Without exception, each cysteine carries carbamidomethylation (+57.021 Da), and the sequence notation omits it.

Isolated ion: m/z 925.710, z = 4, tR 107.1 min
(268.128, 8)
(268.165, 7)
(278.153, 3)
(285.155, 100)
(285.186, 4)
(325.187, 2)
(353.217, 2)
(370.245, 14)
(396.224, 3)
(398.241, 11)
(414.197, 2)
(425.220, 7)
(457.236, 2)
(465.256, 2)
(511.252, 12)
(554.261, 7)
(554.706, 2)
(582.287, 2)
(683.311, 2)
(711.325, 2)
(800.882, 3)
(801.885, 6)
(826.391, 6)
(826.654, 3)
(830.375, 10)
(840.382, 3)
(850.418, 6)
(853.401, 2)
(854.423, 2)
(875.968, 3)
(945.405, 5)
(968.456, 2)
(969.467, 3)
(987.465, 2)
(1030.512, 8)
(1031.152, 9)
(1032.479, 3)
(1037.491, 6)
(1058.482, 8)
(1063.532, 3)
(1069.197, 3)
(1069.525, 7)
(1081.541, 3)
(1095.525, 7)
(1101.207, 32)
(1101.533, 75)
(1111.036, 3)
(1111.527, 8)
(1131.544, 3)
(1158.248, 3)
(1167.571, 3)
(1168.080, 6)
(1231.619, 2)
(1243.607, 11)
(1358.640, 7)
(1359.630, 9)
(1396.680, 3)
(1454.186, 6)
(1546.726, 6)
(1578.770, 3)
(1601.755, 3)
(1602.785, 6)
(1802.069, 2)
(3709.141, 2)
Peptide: NLGIPLGQDAEEKIFTTGDVN(+0.98)KDGKLDFEEFMK 45% or NLGIPLGQ(+0.98)DAEEKIFTTGDVNKDGKLDFEEFMK 45% or NLGIPLGQDAEEKIFTTGDVNKDGKLDFEEFMK as its M+1 isotope 10%
Species: Homo sapiens
Precursor neutral mass: 3698.811 Da
Peaks accounted for for the first candidate: y2 278.153, y3 425.220, y4 554.261, y5 683.311, y6 830.375, y7 945.405, y8 1058.482, y10 1243.607, y11 1358.640, y13 1601.755, y17^2 987.465, y19^2 1111.527, y20^2 1168.080, y24^2 1396.680, y25^2 1454.186, y27^2 1546.726, y28^3 1069.197, y29^3 1101.533, y31^3 1158.248, b3 285.155, b4 398.241, b3-NH3 268.128, a4 370.245, GIP internal 268.165, PLGQ internal 396.224, LGQD internal 414.197, PLGQD internal 511.252, PLGQDA internal 582.287, y28^3 isotope 1069.525

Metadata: Sample: Homo sapiens. Conditions of this sample: material: cultured cells; fraction: HILIC fraction 14. Peptides were generated by digestion with trypsin. Frag. method: HCD.